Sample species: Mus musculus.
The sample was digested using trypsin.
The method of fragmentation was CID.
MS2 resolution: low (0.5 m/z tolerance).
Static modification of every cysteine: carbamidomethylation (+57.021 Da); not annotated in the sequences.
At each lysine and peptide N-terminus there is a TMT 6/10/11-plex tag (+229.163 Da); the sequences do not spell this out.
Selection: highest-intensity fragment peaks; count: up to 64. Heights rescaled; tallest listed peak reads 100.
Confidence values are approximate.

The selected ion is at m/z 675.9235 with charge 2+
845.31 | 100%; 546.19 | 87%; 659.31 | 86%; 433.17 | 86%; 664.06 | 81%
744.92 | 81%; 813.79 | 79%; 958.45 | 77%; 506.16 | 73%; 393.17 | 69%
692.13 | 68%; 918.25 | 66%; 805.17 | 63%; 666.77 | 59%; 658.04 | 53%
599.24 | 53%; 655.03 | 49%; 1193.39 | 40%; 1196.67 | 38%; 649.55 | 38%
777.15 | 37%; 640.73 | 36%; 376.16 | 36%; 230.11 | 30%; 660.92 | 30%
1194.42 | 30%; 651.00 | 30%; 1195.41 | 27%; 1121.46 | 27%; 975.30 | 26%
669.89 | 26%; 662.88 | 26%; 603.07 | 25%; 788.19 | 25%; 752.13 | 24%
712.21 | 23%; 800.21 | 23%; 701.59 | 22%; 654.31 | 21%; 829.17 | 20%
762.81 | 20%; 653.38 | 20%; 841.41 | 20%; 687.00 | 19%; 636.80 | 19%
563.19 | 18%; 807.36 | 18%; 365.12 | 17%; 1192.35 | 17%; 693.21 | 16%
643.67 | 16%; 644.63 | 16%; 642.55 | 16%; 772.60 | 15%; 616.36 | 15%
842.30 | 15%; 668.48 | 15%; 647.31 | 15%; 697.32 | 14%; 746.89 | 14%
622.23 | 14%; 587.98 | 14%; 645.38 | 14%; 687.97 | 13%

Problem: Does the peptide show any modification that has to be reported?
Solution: No, nothing to report.

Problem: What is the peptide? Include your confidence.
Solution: YIGEIIGK, 99%

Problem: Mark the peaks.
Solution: y6 = 845.31; y3 = 546.19; y4 = 659.31; y2 = 433.17; y7 = 958.45; b2 = 506.16; b1 = 393.17; b4 = 692.13; b6 = 918.25; b5 = 805.17; prec-H2O^2 = 666.77; y1 = 376.16; b7 = 975.30; b3 = 563.19; a1 = 365.12; b4 M+1 = 693.21